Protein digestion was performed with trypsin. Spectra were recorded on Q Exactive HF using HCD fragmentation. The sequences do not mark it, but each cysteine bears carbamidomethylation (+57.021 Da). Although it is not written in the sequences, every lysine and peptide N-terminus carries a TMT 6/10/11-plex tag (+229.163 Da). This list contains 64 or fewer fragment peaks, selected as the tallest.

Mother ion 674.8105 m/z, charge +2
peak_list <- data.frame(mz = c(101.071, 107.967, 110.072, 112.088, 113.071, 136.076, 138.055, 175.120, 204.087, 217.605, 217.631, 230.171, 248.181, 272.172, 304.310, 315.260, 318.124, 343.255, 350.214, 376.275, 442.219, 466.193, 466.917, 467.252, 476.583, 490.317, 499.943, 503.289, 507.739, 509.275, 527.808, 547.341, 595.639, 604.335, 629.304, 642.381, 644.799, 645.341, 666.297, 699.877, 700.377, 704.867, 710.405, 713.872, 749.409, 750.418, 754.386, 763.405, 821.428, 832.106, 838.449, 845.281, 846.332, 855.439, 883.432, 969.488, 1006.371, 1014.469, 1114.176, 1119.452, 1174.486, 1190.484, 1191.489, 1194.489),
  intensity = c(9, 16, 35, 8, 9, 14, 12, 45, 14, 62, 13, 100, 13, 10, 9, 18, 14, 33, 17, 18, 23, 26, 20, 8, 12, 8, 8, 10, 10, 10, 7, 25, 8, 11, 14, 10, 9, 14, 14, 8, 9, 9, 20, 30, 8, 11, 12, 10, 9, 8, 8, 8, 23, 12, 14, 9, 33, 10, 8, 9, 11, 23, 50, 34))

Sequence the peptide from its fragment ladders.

Since the precursor at m/z 674.8105 has charge 2+, its neutral mass is 1347.606 Da.

For the y series, read from the C-terminus and start from water plus a proton (19.018):
y1 175.120: +156.102 = R
y3 466.193: +291.073 = a gap that could be C(+57.02) + M
y(n) 846.332: +380.139 = a gap of unknown composition
y(n) 1006.371: +160.039 = C(+57.02)
Delta mass, final y ion to intact peptide (MH+): 342.24 = L/I with the terminal +229.16

In the b series, reading runs from the N-terminus and begins at a proton (1.007):
b1 343.255: +342.248 = L/I with the terminal +229.16
b2 503.289: +160.034 = C(+57.02)
b4 754.386: +251.097 = a gap that could be H + N
b5 883.432: +129.046 = E
b6 1014.469: +131.037 = M
b7 1174.486: +160.017 = C(+57.02)
Spacing between the final b ion and MH+ minus water: 156.12 = R

These singly charged ions give only part of the sequence: LC[251.097]EMCR. L stands for leucine or isoleucine, which have the same mass.

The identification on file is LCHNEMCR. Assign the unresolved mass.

251.097 = HN (calculated 251.102)
Whole peptide: calculated 1347.605 Da, measured 1347.606.

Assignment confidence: 0.99
Annotated peaks: [(175.120, "y1"), (466.193, "y3"), (846.332, "y6"), (1006.371, "y7"), (343.255, "b1"), (503.289, "b2"), (754.386, "b4"), (883.432, "b5"), (442.219, "b5²⁺"), (1014.469, "b6"), (507.739, "b6²⁺"), (1174.486, "b7"), (318.124, "y2-NH3"), (315.260, "a1"), (855.439, "a5"), (666.297, "p-NH3²⁺"), (110.072, "Imm-H"), (112.088, "Imm-R-NH3"), (230.171, "whole tag")]